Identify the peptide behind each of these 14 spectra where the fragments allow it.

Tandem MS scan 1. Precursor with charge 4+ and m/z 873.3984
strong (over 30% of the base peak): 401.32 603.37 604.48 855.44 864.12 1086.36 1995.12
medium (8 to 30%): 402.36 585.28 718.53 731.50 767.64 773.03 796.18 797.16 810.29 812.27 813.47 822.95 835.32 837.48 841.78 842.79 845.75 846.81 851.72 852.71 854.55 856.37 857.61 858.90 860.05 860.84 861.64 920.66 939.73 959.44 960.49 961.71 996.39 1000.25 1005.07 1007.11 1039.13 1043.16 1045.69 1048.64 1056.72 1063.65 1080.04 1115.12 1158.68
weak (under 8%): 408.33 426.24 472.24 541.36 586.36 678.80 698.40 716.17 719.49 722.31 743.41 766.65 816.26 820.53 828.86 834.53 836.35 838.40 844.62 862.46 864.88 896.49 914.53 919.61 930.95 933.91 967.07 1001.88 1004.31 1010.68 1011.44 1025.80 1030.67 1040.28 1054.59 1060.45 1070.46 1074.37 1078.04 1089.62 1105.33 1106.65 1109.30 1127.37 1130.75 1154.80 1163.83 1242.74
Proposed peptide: KESESC[Carbamidomethyl]DC[Carbamidomethyl]LQGFQM[Oxidation]THSLGGGTGSGMGTLLISK at M+1
Conf.: 0.80
Other candidates: none in contention
Annotated peaks:
mz,ion
731.50,y7
844.62,y8-18
858.90,b14(2+)
919.61,y9
920.66,b26(3+)
939.73,b27(3+)
996.39,b8
1045.69,y11-18
1048.64,b30(3+)
1063.65,y11
1078.04,b18(2+)
1086.36,b31(3+)
1089.62,y22-18(2+)
1106.65,b19(2+)
1109.30,b9
1127.37,y23(2+)
1242.74,b23(2+)

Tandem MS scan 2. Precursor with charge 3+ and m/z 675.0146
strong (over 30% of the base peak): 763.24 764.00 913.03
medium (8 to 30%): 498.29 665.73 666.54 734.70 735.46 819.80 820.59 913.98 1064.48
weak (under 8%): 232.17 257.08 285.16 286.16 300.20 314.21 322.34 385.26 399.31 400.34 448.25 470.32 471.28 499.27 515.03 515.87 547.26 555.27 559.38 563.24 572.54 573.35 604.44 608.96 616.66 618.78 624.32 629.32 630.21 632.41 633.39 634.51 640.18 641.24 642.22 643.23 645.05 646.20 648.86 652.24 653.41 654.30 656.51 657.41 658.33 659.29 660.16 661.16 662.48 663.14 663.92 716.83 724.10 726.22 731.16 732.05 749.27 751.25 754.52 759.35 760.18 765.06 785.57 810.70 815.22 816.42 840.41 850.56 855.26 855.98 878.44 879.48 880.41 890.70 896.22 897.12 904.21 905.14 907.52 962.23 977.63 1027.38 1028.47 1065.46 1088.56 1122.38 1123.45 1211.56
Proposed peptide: VVDALGNPIDGRGPVN[Deamidated]TDGR
Conf.: 0.95
Other candidates: none in contention
Annotated peaks:
mz,ion
314.21,b3
385.26,b4
498.29,b5
499.27,b5 13C
555.27,b6
563.24,y5
652.24,b7-17
653.41,b7-17 13C
662.48,y6
731.16,b15(2+)
734.70,y14(2+)
763.24,y15(2+)
819.80,y16(2+)
913.03,y18(2+)

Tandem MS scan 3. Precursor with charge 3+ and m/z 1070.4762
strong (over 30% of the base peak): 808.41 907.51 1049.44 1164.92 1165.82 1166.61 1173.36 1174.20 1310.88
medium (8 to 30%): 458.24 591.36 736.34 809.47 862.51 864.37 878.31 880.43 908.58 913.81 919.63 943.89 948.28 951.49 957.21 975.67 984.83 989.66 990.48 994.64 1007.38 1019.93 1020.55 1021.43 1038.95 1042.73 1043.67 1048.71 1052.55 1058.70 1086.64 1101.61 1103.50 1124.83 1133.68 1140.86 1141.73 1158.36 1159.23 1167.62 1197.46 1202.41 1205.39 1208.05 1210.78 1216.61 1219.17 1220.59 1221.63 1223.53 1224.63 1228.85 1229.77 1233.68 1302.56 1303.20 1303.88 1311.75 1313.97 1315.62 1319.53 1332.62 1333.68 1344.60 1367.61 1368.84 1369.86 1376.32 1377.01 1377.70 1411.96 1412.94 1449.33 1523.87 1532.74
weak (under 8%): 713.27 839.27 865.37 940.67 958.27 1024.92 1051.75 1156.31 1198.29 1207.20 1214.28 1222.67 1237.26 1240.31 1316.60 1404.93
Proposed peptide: C[Carbamidomethyl]PEAMFQPSFLGM[Oxidation]ESSGIHETTYNSIMK at M+1
Conf.: 0.40
Other candidates: C[Carbamidomethyl]PEAMFQPSFLGM[Oxidation]ESSGLHETTYNSIMK at M+1 (confidence 0.40)
The sequence fits with Ile and with Leu.
Annotated peaks (best match):
mz,ion
458.24,b4
736.34,b6
839.27,y7-17
864.37,b7
865.37,b7 13C
1007.38,y18(2+)
1086.64,y9
1124.83,y20(2+)
1173.36,y21(2+)
1223.53,y10
1224.63,y10 13C
1237.26,y22(2+)
1310.88,y23(2+)
1376.32,y24(2+)
1411.96,y25(2+)

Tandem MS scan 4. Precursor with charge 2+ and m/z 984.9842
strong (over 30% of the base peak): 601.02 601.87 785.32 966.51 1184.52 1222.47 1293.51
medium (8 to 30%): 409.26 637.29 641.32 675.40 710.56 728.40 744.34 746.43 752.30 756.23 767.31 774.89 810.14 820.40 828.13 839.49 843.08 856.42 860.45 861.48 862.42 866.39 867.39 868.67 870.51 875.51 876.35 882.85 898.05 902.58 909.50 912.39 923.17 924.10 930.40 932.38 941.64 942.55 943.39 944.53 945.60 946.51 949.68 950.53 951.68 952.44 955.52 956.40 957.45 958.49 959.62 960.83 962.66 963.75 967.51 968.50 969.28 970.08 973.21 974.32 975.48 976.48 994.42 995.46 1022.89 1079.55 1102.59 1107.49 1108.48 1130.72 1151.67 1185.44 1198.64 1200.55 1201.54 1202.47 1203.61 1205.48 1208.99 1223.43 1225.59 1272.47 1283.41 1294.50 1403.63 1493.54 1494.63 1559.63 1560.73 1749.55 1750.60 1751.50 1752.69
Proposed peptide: VFEVSLADLQNDEVSFR at M+1
Conf.: 0.60
Other candidates: VFEVSLADLQN[Deamidated]DEVSFR (confidence 0.25)
Either deamidation, or the instrument picked a heavier isotope.
Annotated peaks (best match):
mz,ion
409.26,y3
637.29,y5
675.40,b6
728.40,b7-18
746.43,b7
752.30,y6
861.48,b8 or y15(2+)
866.39,y7
867.39,y7 13C
974.32,b9
975.48,parent-18(2+)
994.42,y8
995.46,y8 13C
1102.59,b10
1107.49,y9
1108.48,y9 13C
1198.64,b11-18
1222.47,y10
1223.43,y10 13C
1293.51,y11
1294.50,y11 13C
1493.54,y13
1494.63,y13 13C
1559.63,b14
1560.73,b14 13C

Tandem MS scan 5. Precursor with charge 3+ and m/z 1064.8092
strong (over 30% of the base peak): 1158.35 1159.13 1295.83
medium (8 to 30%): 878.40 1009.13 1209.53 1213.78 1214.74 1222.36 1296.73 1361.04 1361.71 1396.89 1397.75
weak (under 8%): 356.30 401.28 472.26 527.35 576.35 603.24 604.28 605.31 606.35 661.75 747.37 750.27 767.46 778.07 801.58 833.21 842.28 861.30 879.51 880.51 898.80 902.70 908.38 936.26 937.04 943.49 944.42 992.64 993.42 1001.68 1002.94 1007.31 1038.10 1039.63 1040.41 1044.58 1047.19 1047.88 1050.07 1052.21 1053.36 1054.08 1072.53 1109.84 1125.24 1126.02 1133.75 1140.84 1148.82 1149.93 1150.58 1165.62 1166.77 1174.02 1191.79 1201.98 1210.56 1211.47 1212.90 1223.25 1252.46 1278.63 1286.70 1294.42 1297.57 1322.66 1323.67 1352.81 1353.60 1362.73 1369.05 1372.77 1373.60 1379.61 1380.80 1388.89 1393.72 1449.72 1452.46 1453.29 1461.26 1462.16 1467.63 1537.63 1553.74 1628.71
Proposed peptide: C[Propionamide]PEAMFQPSFLGMESSGIHETSYNSIMK
Conf.: 0.70
Other candidates: none in contention
Annotated peaks:
mz,ion
401.28,b3
603.24,b5
604.28,b5 13C
750.27,b6
861.30,b7-17
878.40,b7
879.51,b7 13C
943.49,y8
944.42,y8 13C
1072.53,y9
1158.35,y21(2+)
1209.53,y10 or b10
1213.78,y22-17(2+)
1222.36,y22(2+)
1295.83,y23(2+)
1361.04,y24(2+)
1396.89,y25(2+)
1461.26,y26(2+)
1553.74,y14

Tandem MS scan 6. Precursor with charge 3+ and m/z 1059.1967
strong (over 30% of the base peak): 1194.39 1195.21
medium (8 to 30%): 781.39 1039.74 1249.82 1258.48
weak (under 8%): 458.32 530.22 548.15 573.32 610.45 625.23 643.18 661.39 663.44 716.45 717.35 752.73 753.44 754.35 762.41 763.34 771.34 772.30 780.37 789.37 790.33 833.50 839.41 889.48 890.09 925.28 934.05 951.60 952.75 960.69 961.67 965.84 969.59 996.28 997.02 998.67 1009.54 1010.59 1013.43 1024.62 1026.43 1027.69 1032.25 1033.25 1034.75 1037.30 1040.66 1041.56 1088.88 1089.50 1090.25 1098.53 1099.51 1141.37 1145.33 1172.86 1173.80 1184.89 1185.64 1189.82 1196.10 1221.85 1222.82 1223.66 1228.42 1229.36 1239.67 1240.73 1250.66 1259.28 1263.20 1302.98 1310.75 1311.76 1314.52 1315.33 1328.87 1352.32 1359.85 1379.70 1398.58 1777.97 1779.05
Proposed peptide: TDN[Deamidated]SELQPLVSAAAPAAAAVVTQDDHGSPTIK
Conf.: 0.75
Other candidates: none in contention
Annotated peaks:
mz,ion
643.18,b6-18
771.34,b7-18
789.37,b7
790.33,b7 13C
889.48,y18(2+)
925.28,y19(2+)
960.69,y20(2+)
996.28,y21(2+)
1039.74,y22(2+)
1098.53,b10
1099.51,b10 13C
1185.64,b11
1194.39,y25(2+)
1258.48,y26(2+)
1310.75,b13-17
1311.76,b13-17 13C

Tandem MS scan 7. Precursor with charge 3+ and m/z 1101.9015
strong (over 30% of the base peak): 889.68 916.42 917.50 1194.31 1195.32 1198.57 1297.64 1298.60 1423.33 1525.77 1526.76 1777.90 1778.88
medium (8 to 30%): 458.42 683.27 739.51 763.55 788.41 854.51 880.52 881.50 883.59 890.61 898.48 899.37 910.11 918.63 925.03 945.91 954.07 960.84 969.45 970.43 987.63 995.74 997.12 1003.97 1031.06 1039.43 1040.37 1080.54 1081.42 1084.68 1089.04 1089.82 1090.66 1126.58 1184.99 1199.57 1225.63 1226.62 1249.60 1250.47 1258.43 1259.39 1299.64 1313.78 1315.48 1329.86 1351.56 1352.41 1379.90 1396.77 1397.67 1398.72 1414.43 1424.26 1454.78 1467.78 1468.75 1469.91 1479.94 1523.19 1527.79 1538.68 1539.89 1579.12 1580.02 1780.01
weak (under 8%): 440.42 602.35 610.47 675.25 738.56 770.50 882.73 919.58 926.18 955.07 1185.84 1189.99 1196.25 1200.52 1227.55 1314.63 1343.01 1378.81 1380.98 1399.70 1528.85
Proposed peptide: KTDNSELQPLVSAAAPAAAAVVTQDDHGSPTIK at M+1
Conf.: 0.90
Other candidates: none in contention
Annotated peaks:
mz,ion
440.42,y4-18
458.42,y4
602.35,y6
675.25,b6
739.51,y7
763.55,b15(2+)
788.41,b7
854.51,y8
889.68,y18(2+)
898.48,b8-18
899.37,b8-17
916.42,b8
917.50,b8 13C
925.03,y19(2+)
954.07,b20(2+)
969.45,y9
970.43,y9 13C
1039.43,y22(2+)
1089.04,y23(2+)
1126.58,b10
1194.31,y25(2+)
1198.57,y11
1199.57,y11 13C
1225.63,b11
1226.62,b11 13C
1258.43,y26(2+)
1297.64,y12
1298.60,y12 13C
1378.81,y13-18
1379.90,b28(2+)
1396.77,y13
1397.67,y13 13C
1454.78,b14
1467.78,y14
1468.75,y14 13C
1479.94,y30(2+)
1525.77,b15
1526.76,b15 13C
1538.68,y15
1777.90,y18
1778.88,y18 13C

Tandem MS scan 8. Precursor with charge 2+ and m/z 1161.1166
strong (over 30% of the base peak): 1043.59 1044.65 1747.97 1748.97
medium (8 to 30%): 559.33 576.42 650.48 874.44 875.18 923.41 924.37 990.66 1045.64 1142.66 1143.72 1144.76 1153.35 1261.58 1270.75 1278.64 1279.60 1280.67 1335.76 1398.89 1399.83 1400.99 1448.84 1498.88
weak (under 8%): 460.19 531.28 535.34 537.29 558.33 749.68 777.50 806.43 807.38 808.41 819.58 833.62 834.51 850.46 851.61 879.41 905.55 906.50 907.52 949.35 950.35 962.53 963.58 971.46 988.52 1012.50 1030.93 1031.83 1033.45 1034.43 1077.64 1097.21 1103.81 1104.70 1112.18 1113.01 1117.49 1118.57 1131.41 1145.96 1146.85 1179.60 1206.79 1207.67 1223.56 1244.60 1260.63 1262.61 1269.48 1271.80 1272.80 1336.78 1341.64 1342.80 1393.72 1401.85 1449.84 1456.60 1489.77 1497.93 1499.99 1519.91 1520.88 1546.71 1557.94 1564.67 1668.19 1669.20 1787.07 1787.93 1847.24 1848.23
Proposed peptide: NFYGGN[Deamidated]GIVGAQVPLGAGIAFGLK
Conf.: 0.98
Other candidates: none in contention
Annotated peaks:
mz,ion
535.34,y5
833.62,y9
905.55,b9-18
906.50,b9-17
907.52,b9-17 13C
923.41,b9
962.53,b10-18
1033.45,b11-18
1034.43,b11-17
1043.59,y11
1142.66,y12
1179.60,b12
1260.63,b13-18
1261.58,b13-17
1262.61,b13-17 13C
1270.75,y13
1271.80,y13 13C
1278.64,b13
1398.89,y15
1497.93,y16

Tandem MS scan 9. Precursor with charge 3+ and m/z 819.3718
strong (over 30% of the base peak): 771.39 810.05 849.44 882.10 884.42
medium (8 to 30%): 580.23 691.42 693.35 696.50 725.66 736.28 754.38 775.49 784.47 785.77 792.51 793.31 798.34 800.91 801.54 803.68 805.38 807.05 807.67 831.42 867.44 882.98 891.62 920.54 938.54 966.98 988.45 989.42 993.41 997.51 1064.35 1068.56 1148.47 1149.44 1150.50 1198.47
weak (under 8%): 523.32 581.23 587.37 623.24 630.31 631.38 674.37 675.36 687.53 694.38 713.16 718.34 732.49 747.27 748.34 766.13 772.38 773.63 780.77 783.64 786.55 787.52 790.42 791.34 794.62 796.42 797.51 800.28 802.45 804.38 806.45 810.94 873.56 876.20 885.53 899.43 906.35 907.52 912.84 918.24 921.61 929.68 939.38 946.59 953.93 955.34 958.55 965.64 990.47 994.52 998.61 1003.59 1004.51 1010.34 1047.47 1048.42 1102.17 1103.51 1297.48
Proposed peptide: AC[Carbamidomethyl]GGSIQTTC[Carbamidomethyl]QNLASNVLGSC[Carbamidomethyl]EK at M+1
Conf.: 0.90
Other candidates: none in contention
Annotated peaks:
mz,ion
523.32,y4
580.23,y5
581.23,y5 13C
674.37,b7
693.35,y6
694.38,y6 13C
696.50,b13(2+)
775.49,b15(2+) or b8
792.51,y7
882.10,b17(2+)
891.62,y16(2+)
938.54,b18(2+)
966.98,b19(2+)
993.41,y9
994.52,y9 13C
1064.35,y10

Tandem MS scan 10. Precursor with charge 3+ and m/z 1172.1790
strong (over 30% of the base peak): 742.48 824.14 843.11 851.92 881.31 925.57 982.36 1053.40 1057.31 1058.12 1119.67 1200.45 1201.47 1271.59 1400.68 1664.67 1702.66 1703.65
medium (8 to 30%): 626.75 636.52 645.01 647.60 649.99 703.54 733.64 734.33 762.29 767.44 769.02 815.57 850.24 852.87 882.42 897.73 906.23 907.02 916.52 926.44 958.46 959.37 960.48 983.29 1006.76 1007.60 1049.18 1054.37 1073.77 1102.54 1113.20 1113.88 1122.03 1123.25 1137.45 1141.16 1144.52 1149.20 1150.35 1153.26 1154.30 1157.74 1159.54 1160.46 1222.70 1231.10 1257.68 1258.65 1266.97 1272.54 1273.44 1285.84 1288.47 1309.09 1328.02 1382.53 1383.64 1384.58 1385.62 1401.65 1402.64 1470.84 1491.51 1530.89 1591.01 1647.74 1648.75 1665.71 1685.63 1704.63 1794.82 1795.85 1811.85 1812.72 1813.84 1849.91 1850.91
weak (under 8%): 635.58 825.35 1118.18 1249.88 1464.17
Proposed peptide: QTFSGHESDIN[Deamidated]AITYFPNGYAFATGSDDATC[Carbamidomethyl]R
Conf.: 0.35
Other candidates: QTFSGHESDINAITYFPNGYAFATGSDDATC[Carbamidomethyl]R at M+1 (confidence 0.30); Q[Deamidated]TFSGHESDINAITYFPNGYAFATGSDDATC[Carbamidomethyl]R (confidence 0.25)
Annotated peaks (best match):
mz,ion
645.01,b12(2+)
824.14,y7
851.92,y16(2+)
881.31,y8
882.42,y8 13C
925.57,y17(2+)
982.36,y9
983.29,y9 13C
1053.40,y10
1054.37,y10 13C
1057.31,y19(2+)
1102.54,b10
1200.45,y11
1201.47,y11 13C
1222.70,b22-18(2+)
1266.97,b23(2+)
1271.59,y12
1272.54,y12 13C
1288.47,b12
1383.64,b13-18
1384.58,b13-17
1385.62,b13-17 13C
1491.51,y14
1591.01,b30(2+)
1647.74,b15-18
1648.75,b15-18 13C
1702.66,y16
1703.65,y16 13C
1794.82,b16-18

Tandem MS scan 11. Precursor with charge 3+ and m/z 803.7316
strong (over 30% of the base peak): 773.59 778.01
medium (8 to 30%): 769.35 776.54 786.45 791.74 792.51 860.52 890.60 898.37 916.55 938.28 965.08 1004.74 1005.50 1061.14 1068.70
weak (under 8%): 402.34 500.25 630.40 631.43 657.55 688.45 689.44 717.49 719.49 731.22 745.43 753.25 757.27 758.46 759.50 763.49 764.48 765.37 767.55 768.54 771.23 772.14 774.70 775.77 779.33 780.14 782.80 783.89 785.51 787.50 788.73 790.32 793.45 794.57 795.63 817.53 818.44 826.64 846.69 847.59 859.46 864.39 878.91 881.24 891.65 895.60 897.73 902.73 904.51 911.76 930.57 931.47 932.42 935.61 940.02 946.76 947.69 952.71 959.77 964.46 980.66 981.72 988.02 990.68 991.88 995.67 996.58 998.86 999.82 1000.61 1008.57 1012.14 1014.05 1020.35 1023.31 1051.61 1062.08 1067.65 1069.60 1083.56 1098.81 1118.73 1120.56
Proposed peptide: EVAAFAQFGSDLDQATQN[Deamidated]LLNR
Conf.: 0.80
Other candidates: EVAAFAQFGSDLDQATQ[Deamidated]NLLNR (confidence 0.05)
Same sequence; the site is what is uncertain.
Annotated peaks (best match):
mz,ion
402.34,y3
630.40,y5
758.46,y6
773.59,y14(2+)
859.46,y7
864.39,b8
890.60,b17(2+)
930.57,y8
1004.74,b19(2+)
1008.57,b10
1061.14,b20(2+)

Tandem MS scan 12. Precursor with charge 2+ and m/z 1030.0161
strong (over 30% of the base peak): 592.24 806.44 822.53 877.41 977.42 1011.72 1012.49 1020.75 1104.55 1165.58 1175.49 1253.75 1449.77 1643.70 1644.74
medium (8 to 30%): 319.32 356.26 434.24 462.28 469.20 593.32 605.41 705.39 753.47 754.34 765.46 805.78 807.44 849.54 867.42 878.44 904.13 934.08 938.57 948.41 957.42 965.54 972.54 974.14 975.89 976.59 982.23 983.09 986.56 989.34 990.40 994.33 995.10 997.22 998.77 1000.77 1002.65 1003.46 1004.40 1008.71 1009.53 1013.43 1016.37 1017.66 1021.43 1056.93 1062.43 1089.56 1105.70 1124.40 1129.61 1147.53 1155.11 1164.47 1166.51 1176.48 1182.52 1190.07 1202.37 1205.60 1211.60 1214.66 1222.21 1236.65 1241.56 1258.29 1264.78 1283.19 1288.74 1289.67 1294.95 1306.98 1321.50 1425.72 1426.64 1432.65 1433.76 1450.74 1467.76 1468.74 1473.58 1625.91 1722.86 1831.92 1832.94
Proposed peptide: QVSTPEEIAQVATISAN[Deamidated]GDK
Conf.: 0.95
Other candidates: none in contention
Annotated peaks:
mz,ion
319.32,y3
434.24,y4
592.24,y6
593.32,y6 13C
705.39,y7
753.47,b7-18
754.34,b7-17
806.44,y8
807.44,y8 13C
822.53,y16(2+)
867.42,b8-17
877.41,y9
878.44,y9 13C
938.57,b9-17
976.59,y10
1020.75,parent-18(2+)
1104.55,y11
1105.70,y11 13C
1165.58,b11-17
1166.51,b11-17 13C
1175.49,y12
1176.48,y12 13C
1182.52,b11
1236.65,b12-17
1253.75,b12
1288.74,y13
1289.67,y13 13C
1449.77,b14-18
1467.76,b14
1468.74,b14 13C
1625.91,b16
1643.70,y16
1644.74,y16 13C
1722.86,b17-18
1831.92,y18
1832.94,y18 13C

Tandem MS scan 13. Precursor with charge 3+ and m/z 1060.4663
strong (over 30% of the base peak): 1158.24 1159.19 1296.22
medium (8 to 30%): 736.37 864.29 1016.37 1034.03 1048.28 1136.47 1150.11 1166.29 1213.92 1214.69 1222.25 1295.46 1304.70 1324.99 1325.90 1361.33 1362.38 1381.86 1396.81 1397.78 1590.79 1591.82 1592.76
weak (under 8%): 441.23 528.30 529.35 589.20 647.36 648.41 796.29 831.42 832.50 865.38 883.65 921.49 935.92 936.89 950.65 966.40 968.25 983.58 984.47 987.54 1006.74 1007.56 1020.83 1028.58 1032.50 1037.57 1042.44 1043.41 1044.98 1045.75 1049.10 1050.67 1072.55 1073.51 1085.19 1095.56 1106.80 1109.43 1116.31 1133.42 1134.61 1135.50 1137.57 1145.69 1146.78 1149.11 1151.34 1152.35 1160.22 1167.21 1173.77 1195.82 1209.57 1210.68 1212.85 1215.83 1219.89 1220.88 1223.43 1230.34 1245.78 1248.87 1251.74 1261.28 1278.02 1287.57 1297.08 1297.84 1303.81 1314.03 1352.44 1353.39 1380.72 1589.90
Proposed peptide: C[Carbamidomethyl]PEAMFQPSFLGMESSGIHETSYNSIMK at M+1
Conf.: 0.65
Other candidates: C[Carbamidomethyl]PEAMFQ[Deamidated]PSFLGMESSGIHETSYNSIMK (confidence 0.15)
Either deamidation, or the instrument picked a heavier isotope.
Annotated peaks (best match):
mz,ion
589.20,b5
736.37,b6
864.29,b7
865.38,b7 13C
935.92,y17(2+)
1048.28,b9
1049.10,b9 13C
1072.55,y9
1073.51,y9 13C
1158.24,y21(2+)
1209.57,y10
1210.68,y10 13C
1222.25,y22(2+)
1295.46,y23(2+)
1304.70,y11-18
1361.33,y24(2+)
1396.81,y25(2+)

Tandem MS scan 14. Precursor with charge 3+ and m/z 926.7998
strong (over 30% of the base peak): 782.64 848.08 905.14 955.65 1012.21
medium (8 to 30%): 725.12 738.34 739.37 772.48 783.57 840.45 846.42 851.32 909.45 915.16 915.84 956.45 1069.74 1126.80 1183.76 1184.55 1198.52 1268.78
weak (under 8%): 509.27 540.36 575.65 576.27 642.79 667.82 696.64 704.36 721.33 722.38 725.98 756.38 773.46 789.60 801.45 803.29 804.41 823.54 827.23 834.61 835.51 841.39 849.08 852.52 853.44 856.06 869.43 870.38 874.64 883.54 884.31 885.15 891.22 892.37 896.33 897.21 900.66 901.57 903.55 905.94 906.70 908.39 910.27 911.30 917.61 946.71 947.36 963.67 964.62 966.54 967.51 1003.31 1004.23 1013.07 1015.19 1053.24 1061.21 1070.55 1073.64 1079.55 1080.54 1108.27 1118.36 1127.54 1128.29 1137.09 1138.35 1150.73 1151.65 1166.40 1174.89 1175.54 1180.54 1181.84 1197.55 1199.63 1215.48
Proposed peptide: ELGLNNDITNMN[Deamidated]GGAIALGHPLAASGTR
Conf.: 0.90
Other candidates: none in contention
Annotated peaks:
mz,ion
725.12,y16(2+)
738.34,b7-18
756.38,b7
772.48,y8
773.46,y8 13C
782.64,y17(2+)
846.42,y26(3+)
848.08,y18(2+)
851.32,b8-18
869.43,b8
905.14,y19(2+)
909.45,y9
910.27,y9 13C
955.65,y20(2+)
966.54,y10
967.51,y10 13C
1012.21,y21(2+)
1069.74,y22(2+)
1079.55,y11
1126.80,y23(2+)
1183.76,y24(2+)
1198.52,b11-17
1199.63,b11-17 13C
1215.48,b11
1268.78,y26(2+)

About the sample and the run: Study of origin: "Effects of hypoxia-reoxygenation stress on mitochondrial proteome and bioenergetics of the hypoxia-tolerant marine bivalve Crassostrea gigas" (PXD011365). The analysed material came from Magallana gigas. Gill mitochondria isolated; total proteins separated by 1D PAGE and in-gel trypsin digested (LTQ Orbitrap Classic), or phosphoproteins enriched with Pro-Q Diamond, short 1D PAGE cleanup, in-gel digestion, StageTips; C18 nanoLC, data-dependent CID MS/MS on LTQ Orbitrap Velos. Protease: trypsin. Fragment tolerance: 0.5 m/z.